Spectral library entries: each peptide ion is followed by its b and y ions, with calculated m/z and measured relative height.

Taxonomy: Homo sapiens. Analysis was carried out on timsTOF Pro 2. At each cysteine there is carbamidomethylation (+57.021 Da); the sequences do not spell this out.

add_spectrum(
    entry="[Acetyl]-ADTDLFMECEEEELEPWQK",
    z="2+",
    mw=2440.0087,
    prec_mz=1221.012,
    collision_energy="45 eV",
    data=[(445.157, 34, "b4"), (558.241, 41, "b5"), (558.303, 100, "y4"), (687.346, 80, "y5"), (705.309, 67, "b6"), (800.430, 6, "y6"), (836.349, 27, "b7"), (929.473, 47, "y7"), (965.392, 44, "b8"), (1058.515, 42, "y8"), (1187.558, 18, "y9"), (1254.465, 39, "b10"), (1316.600, 23, "y10"), (1476.631, 38, "y11"), (1512.551, 30, "b12"), (1605.674, 31, "y12")]
)

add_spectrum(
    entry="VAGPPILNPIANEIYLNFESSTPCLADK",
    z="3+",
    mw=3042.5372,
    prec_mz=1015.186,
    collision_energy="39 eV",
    data=[(535.324, 68, "b6"), (648.408, 62, "b7"), (703.344, 54, "y6"), (972.588, 49, "b10"), (978.456, 73, "y9"), (1107.499, 62, "y10"), (1254.567, 36, "y11"), (1255.118, 59, "y22(2+)"), (1286.710, 13, "b13"), (1360.186, 91, "y24(2+)"), (1399.794, 100, "b14"), (1481.694, 36, "y13")]
)

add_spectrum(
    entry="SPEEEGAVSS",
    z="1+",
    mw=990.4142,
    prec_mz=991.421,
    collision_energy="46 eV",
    data=[(314.135, 89, "b3"), (420.209, 63, "y5"), (443.177, 53, "b4"), (549.251, 34, "y6"), (572.220, 58, "b5"), (678.294, 40, "y7"), (700.278, 66, "b7"), (799.347, 100, "b8"), (886.379, 37, "b9")]
)

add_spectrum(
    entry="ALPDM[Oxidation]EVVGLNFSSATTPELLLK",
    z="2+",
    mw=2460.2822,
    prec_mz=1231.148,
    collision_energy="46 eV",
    data=[(486.365, 83, "y4"), (673.286, 100, "b6"), (712.460, 70, "y6"), (772.355, 30, "b7"), (813.508, 71, "y7"), (914.556, 23, "y8"), (1155.571, 62, "b11"), (1159.657, 29, "y11"), (1590.874, 25, "y15")]
)

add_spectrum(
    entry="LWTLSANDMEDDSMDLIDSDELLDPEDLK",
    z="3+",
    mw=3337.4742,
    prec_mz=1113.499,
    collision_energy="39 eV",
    data=[(601.319, 67, "y5"), (601.334, 75, "b5"), (716.346, 100, "y6"), (829.430, 44, "y7"), (901.441, 47, "b8"), (1032.482, 51, "b9"), (1161.525, 54, "b10"), (1186.584, 41, "y10"), (1273.616, 10, "y11"), (1388.643, 54, "y12")]
)

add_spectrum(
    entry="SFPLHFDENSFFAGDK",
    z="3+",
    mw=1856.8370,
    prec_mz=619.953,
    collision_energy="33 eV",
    data=[(235.108, 93, "b2"), (390.198, 90, "y4"), (537.267, 59, "y5"), (684.335, 41, "y6"), (707.307, 56, "y12(2+)"), (812.376, 100, "y14(2+)"), (885.410, 26, "y8"), (973.441, 36, "b8"), (1014.453, 60, "y9"), (1087.484, 27, "b9"), (1129.480, 58, "y10")]
)

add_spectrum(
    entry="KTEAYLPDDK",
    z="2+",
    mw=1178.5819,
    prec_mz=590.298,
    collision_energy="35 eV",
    data=[(474.219, 72, "y4"), (587.304, 50, "y5"), (821.404, 100, "y7"), (950.447, 80, "y8"), (1033.484, 81, "b9"), (1051.494, 35, "y9")]
)

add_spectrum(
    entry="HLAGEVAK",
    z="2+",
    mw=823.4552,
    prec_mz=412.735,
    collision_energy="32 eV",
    data=[(251.150, 63, "b2"), (322.187, 72, "b3"), (379.209, 52, "b4"), (508.251, 44, "b5"), (574.320, 100, "y6"), (687.404, 65, "y7")]
)

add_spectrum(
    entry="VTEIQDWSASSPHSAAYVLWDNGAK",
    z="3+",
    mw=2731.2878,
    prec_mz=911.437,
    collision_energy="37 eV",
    data=[(330.166, 43, "b3"), (389.214, 93, "y4"), (443.250, 73, "b4"), (504.241, 23, "y5"), (571.309, 75, "b5"), (686.336, 36, "b6"), (716.354, 23, "y13(2+)"), (763.350, 61, "b14(2+)"), (764.881, 79, "y14(2+)"), (808.397, 100, "y15(2+)"), (851.913, 62, "y16(2+)"), (887.431, 88, "y17(2+)"), (902.473, 59, "y8"), (930.947, 62, "y18(2+)"), (959.447, 30, "b8"), (1023.987, 64, "y19(2+)"), (1030.484, 28, "b9"), (1081.500, 92, "y20(2+)"), (1145.530, 41, "y21(2+)"), (1202.072, 68, "y22(2+)"), (1207.611, 55, "y11"), (1266.593, 84, "y23(2+)"), (1317.117, 60, "y24(2+)"), (1528.754, 11, "y14")]
)

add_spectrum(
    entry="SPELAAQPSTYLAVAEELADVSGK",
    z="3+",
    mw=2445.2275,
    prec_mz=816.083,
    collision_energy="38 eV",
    data=[(291.166, 30, "y3"), (390.235, 30, "y4"), (427.219, 15, "b4"), (474.238, 45, "y9(2+)"), (498.256, 20, "b5"), (505.262, 56, "y5"), (509.756, 46, "y10(2+)"), (559.290, 42, "y11(2+)"), (569.293, 29, "b6"), (576.299, 45, "y6"), (689.383, 46, "y7"), (697.352, 49, "b7"), (794.404, 33, "b8"), (818.425, 100, "y8"), (881.436, 20, "b9"), (947.468, 64, "y9"), (982.484, 18, "b10"), (1018.505, 42, "y10"), (1117.573, 52, "y11"), (1145.547, 22, "b11"), (1188.611, 27, "y12"), (1258.631, 5, "b12"), (1301.695, 5, "y13"), (1329.668, 19, "b13"), (1464.758, 18, "y14")]
)

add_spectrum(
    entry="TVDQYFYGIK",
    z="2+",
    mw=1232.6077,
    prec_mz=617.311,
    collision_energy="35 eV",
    data=[(201.123, 90, "b2"), (316.150, 84, "b3"), (317.218, 100, "y3"), (480.282, 51, "y4"), (607.272, 28, "b5"), (627.350, 85, "y5"), (790.413, 26, "y6"), (917.404, 61, "b7"), (918.472, 72, "y7"), (1033.499, 31, "y8"), (1132.567, 27, "y9")]
)